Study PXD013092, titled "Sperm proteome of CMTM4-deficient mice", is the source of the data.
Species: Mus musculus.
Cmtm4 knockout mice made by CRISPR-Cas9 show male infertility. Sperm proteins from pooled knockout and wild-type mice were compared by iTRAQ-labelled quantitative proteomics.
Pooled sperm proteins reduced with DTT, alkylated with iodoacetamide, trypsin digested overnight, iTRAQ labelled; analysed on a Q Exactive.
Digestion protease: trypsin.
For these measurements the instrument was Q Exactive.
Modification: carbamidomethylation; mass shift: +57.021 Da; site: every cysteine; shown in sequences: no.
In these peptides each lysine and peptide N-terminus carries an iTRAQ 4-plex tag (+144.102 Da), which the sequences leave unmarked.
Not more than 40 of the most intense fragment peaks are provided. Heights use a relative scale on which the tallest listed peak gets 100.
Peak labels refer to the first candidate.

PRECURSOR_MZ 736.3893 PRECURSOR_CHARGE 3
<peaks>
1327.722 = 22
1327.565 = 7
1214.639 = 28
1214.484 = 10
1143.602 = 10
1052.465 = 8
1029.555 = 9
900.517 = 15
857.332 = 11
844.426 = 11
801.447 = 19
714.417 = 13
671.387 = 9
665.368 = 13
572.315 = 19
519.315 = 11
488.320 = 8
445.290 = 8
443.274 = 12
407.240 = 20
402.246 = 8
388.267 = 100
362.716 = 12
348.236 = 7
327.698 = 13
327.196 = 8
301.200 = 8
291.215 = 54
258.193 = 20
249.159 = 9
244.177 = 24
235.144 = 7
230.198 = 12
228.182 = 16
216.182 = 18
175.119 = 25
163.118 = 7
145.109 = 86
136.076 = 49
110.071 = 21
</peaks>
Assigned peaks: 291.215 -> y1 +K, 388.267 -> y2 +P, 519.315 -> y6++, 665.368 -> y8++ +YE, 844.426 -> y12++, 244.177 -> b1 +V, 407.240 -> b2 +Y, 216.182 -> a1, 136.076 -> imm. Y, 145.109 -> whole tag
Top hit: VYIGGEDYEKEFTPK (confidence 99%)
Chemical formula: C94[13C]9H155N20[15N]3O30 | Calculated mass: 2206.1523 Da | Bonds covered: 7 of 14 | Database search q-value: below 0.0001 | Taxon: Mus musculus | Precursor neutral mass: 2206.146 Da